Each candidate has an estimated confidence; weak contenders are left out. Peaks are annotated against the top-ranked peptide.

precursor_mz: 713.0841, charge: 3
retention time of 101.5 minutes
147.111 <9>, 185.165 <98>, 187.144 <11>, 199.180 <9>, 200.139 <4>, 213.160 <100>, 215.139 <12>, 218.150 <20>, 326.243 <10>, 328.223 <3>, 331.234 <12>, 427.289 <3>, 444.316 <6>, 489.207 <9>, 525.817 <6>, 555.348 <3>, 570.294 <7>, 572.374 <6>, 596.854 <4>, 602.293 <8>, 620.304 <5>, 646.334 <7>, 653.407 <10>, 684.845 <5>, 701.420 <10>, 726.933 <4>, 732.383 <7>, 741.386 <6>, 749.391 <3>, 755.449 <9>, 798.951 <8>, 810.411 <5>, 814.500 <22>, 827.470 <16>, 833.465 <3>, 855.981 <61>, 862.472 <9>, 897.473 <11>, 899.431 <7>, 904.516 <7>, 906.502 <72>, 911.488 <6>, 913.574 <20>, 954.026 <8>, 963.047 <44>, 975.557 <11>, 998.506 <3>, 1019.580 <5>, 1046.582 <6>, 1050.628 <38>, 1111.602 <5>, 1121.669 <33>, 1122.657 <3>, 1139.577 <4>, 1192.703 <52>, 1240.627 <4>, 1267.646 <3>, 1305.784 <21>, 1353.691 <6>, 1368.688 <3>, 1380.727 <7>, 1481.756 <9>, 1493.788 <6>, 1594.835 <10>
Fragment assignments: 147.111: y(1), 218.150: y(2), 331.234: y(3), 444.316: y(4), 572.374: y(5), 701.420: y(6), 814.500: y(7), 913.574: y(8), 1050.628: y(9), 525.817: y(9)²⁺, 1121.669: y(10), 1192.703: y(11), 596.854: y(11)²⁺, 1305.784: y(12), 653.407: y(12)²⁺, 726.933: y(13)²⁺, 755.449: y(14)²⁺, 798.951: y(15)²⁺, 827.470: y(16)²⁺, 855.981: y(17)²⁺, 906.502: y(18)²⁺, 963.047: y(19)²⁺, 1019.580: y(20)²⁺, 213.160: b(2), 326.243: b(3), 427.289: b(4), 200.139: y(2)-H2O, 555.348: y(5)-NH3, 954.026: y(19)-H2O²⁺, 185.165: a(2), 187.144: int(LT-CO), 215.139: int(LT), 328.223: int(LLT)
Best match: VLLTGGSGFIAAHVLEQLLAK
Assignment confidence: 99%
Not ruled out: none close
PTMs: none
Formula: C99H165N25O27
Backbone bonds with an ion: 20 of 20
Organism: Sordaria macrospora
Stretches of unproven order: none

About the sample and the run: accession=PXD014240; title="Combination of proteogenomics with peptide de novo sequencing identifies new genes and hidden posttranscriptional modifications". Sample: Sordaria macrospora. For digestion, trypsin was used.